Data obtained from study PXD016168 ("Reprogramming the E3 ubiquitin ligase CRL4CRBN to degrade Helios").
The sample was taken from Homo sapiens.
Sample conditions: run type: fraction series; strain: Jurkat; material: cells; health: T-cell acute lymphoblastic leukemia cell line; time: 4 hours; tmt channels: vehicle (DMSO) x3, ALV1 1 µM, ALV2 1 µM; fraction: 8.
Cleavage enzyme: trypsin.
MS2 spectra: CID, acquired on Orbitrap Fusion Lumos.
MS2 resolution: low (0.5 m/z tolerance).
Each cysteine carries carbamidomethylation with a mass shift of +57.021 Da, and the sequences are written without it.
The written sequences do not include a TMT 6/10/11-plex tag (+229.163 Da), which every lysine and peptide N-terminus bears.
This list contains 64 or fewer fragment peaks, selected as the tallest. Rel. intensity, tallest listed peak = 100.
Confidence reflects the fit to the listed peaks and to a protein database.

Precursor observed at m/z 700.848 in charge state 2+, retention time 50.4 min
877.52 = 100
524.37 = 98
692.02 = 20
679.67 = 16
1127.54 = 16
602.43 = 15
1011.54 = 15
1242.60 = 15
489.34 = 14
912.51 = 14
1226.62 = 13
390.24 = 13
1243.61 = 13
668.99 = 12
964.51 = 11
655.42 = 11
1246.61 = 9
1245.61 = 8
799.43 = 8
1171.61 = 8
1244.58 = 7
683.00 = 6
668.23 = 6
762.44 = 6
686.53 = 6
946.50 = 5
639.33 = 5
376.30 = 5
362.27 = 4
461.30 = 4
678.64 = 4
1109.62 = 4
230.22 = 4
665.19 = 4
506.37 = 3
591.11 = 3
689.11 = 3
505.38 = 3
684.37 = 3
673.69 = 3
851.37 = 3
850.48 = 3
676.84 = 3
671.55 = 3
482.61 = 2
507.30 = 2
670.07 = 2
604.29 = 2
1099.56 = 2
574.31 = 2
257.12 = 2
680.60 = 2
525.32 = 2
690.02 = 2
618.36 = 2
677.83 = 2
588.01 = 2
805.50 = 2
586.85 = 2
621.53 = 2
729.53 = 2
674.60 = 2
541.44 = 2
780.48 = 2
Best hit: CVICDSYVR
Chance of being right: 0.99
Other contenders: none
Mods: only the fixed ones; Elemental formula: C56[13C]4H98N15[15N]O18S2; Calculated mass: 1399.6791 Da; Explained intensity: 65%; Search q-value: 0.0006; Protein match: PHD finger-like domain-containing protein 5A (PHF5A, Q7RTV0); Order not fixed by the main ion series: none
Peak labels: 362.27 is a1, 390.24 is b1, 461.30 is a2, 489.34 is b2, 524.37 is y4, 525.32 is y4 M+1, 602.43 is b3, 639.33 is y5, 692.02 is parent-H2O 2+, 762.44 is b4, 799.43 is y6, 877.52 is b5, 912.51 is y7, 946.50 is b6-H2O, 964.51 is b6, 1011.54 is y8, 1099.56 is a7, 1109.62 is b7-H2O, 1127.54 is b7, 1226.62 is b8